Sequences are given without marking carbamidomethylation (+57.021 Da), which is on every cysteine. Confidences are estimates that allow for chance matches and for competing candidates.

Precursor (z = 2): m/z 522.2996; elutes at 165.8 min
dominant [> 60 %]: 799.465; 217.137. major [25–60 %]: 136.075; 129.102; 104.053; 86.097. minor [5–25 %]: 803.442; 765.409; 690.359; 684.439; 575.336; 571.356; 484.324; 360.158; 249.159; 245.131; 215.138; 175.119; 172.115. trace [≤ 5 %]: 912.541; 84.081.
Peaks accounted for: 175.12: y1 +R, 484.32: y4 +PLV, 571.36: y5 +S, 684.44: y6 +L, 799.47: y7 +D, 912.54: y8 +I, 245.13: b2 +MI, 360.16: b3 +D, 217.14: a2, 86.10: Imm-L/I, 104.05: Imm-M
Peptide candidates:
#1 MIDLSPLVR (0.99)
Mods: none
Chemical formula: C46H82N12O13S
Precursor error: +0.1 ppm
Taxon: Pseudomonas putida

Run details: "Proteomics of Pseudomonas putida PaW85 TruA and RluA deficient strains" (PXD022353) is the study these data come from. Sampled organism(s): Pseudomonas putida KT2440. The sample: strain: PaW85 (KT2440 isogenic); material: whole cells; genotype: rluA deletion; medium: M9 glucose + casamino acids; time: mid-log phase. Peptides were produced with trypsin as the protease. Note that the instrument was LTQ Orbitrap XL.